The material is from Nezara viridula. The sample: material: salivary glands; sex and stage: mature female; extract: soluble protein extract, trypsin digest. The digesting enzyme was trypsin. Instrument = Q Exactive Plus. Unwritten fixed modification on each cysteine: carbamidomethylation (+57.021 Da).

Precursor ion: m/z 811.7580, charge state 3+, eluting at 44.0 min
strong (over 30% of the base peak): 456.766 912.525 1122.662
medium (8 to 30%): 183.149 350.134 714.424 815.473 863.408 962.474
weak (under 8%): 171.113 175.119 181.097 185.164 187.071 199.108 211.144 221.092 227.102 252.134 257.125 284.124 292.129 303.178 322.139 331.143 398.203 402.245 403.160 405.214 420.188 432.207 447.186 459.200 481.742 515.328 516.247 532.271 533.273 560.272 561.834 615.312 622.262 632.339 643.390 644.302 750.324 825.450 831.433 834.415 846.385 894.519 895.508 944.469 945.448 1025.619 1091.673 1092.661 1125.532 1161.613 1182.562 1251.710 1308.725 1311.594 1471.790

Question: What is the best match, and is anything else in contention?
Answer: MAQQYQLVYGEPIPTAQLVQR
Estimated confidence: 0.99

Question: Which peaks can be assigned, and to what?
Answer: internal PT-CO 171.113, y1 175.119, internal PT-H2O 181.097, internal PI-CO 183.149, internal GE 187.071, internal PT 199.108, internal PI 211.144, internal YG 221.092, internal EP 227.102, internal QQ 257.125, internal GEP 284.124, internal QY 292.129, y2 303.178, b3 331.143, internal YGE 350.134, internal PTAQ 398.203, y3 402.245, internal YQL 405.214, internal QQY 420.188, internal YGEP 447.186, y8(2+) 456.766, b4 459.200, y4 515.328, internal QYQL 533.273, y10(2+) 561.834, b5 622.262, y5 643.390, y6 714.424, b6 750.324, y7 815.473, b7-NH3 846.385, b7 863.408, y8-H2O 894.519, y8 912.525, b8-H2O 944.469, b8-NH3 945.448, b8 962.474, y10 1122.662, b9 1125.532, b10 1182.562, y11 1251.710, y12 1308.725, b11 1311.594, y13 1471.790

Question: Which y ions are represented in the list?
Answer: y1, y2, y3, y4, y5, y6, y7, y8, y10, y11, y12 and y13.